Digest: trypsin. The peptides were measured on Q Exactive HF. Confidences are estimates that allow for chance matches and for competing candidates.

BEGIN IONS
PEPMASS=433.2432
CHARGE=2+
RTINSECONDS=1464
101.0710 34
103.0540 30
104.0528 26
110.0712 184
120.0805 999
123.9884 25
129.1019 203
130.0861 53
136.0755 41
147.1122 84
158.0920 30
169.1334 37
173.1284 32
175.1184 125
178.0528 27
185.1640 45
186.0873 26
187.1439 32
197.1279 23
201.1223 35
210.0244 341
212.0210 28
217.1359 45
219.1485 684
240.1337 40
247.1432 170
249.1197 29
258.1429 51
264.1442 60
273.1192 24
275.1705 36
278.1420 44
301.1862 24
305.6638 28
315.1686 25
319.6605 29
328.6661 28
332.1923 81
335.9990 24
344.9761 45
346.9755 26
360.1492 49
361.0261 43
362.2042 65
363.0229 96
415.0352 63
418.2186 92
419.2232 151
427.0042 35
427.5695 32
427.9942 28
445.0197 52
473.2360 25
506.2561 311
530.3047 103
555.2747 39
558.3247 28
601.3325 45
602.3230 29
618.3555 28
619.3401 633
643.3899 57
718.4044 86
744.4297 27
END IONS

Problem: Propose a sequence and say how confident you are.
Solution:
1) FVISSGQK (prob. 0.99)

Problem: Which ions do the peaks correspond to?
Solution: imm. Q = 101.0710, imm. F = 120.0805, y1-H2O = 129.1019, y1-NH3 = 130.0861, y1 = 147.1122, internal GQ-CO = 158.0920, internal IS-CO = 173.1284, internal GQ = 186.0873, internal IS = 201.1223, a2 = 219.1485, b2 = 247.1432, y2-NH3 = 258.1429, internal SGQ = 273.1192, y2 = 275.1705, y3-NH3 = 315.1686, y3 = 332.1923, internal SSGQ = 360.1492, y4 = 419.2232, y5 = 506.2561, y6-H2O = 601.3325, y6 = 619.3401, y7 = 718.4044

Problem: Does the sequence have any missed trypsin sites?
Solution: Missed cleavages: none.